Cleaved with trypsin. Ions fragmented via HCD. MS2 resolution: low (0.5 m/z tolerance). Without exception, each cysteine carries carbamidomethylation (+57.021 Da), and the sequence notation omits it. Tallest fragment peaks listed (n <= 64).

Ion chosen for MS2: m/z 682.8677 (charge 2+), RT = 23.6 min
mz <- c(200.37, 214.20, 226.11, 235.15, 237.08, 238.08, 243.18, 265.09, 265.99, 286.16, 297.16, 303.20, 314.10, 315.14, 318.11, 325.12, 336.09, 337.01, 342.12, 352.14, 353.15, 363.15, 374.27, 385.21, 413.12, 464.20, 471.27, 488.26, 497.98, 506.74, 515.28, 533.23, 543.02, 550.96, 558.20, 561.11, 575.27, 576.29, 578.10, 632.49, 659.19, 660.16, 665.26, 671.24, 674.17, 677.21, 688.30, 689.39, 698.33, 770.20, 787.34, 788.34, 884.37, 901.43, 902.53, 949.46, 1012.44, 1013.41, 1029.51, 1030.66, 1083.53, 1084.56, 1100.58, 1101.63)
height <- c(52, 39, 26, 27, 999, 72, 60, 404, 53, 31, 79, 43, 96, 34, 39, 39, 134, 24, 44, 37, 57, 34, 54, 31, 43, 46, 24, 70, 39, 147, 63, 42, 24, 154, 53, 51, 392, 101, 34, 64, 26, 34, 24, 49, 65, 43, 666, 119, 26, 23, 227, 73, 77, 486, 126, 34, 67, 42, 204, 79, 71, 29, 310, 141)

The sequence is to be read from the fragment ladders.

The neutral mass is 1363.721 Da for the 2+ precursor at m/z 682.8677.

y series from the C-terminal end, starting value H2O + H+ (19.018):
y2 303.20: +284.18 = possibly F + H, or H + M(+15.99), or K/Q + R
y3 374.27: +71.07 = A
y4 488.26: +113.99 = N
y5 575.27: +87.01 = S
y6 688.30: +113.03 = L/I
y7 787.34: +99.04 = V
y8 901.43: +114.09 = N
y9 1029.51: +128.08 = K/Q
y10 1100.58: +71.07 = A
Last y -> MH+ (whole peptide): 264.15 = possibly T + Y

b series, N-terminal residue first, counted from a proton (1.007):
b2 265.09: +264.08 = possibly T + Y
b3 336.09: +71.00 = A
b4 464.20: +128.11 = K/Q
b6 677.21: +213.01 = possibly G + R, or N + V

Sequence with mass gaps: [264.08]A(K/Q)NVLSNA[284.18]. L stands for leucine or isoleucine, which have the same mass.

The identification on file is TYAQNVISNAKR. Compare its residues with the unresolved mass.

TY weighs 264.111, for the gap of 264.08.
KR weighs 284.196, for the gap of 284.18.
The peptide's calculated mass is 1363.721 Da.

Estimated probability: 99%
Labelled peaks: 237.08 = a2, 265.09 = b2, 286.16 = y2-NH3, 303.20 = y2, 318.11 = b3-H2O, 336.09 = b3, 374.27 = y3, 464.20 = b4, 471.27 = y4-NH3, 488.26 = y4, 506.74 = y9-H2O++ or y9-NH3++, 515.28 = y9++, 550.96 = y10++, 558.20 = y5-NH3, 561.11 = b5-NH3, 575.27 = y5, 576.29 = y5 13C, 659.19 = b6-H2O, 660.16 = b6-NH3, 677.21 = b6, 688.30 = y6, 689.39 = y6 13C, 787.34 = y7, 788.34 = y7 13C, 901.43 = y8, 902.53 = y8 13C, 1029.51 = y9, 1030.66 = y9 13C, 1083.53 = y10-NH3, 1084.56 = y10-NH3 13C, 1100.58 = y10, 1101.63 = y10 13C